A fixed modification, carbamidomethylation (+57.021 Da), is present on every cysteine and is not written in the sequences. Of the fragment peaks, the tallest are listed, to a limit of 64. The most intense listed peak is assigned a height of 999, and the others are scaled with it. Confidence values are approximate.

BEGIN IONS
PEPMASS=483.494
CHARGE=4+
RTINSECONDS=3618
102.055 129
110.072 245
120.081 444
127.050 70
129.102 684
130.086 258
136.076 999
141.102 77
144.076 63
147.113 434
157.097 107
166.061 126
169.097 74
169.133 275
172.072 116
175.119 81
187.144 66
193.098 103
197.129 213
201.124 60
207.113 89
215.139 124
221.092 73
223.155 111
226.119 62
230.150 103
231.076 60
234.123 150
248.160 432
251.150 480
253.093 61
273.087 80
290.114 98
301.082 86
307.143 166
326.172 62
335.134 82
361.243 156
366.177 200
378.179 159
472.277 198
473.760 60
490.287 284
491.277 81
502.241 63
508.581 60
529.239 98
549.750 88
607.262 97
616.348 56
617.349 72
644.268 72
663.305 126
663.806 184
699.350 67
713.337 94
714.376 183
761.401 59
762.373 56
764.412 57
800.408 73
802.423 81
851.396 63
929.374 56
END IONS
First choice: LHDYDGNNKLDGVEITK (very strong, 99%)
Elemental formula: C83H131N23O30
Intensity explained: 59%
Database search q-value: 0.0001
Neutral mass: 1929.947 Da
Peak annotations: 147.113 y(1) | 248.160 y(2) | 361.243 y(3) | 490.287 y(4) | 761.401 y(7) | 251.150 b(2) | 366.177 b(3) | 529.239 b(4) | 644.268 b(5) | 929.374 b(8) | 129.102 y(1)-H2O | 130.086 y(1)-NH3 | 230.150 y(2)-H2O | 472.277 y(4)-H2O | 223.155 a(2) | 144.076 internal GN-CO | 157.097 internal GV | 172.072 internal GN | 187.144 internal IT-CO | 197.129 internal IT-H2O | 215.139 internal IT | 253.093 internal HD | 102.055 immonium E | 110.072 immonium H | 136.076 immonium Y

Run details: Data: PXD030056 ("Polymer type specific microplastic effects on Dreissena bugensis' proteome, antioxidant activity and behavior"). Sample from Dreissena rostriformis bugensis. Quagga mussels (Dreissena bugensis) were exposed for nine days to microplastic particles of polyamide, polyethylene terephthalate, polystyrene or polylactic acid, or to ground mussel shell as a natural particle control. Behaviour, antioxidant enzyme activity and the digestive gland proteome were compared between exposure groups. Sample details: material: digestive gland. Digest: trypsin. Data acquired on Q Exactive HF-X.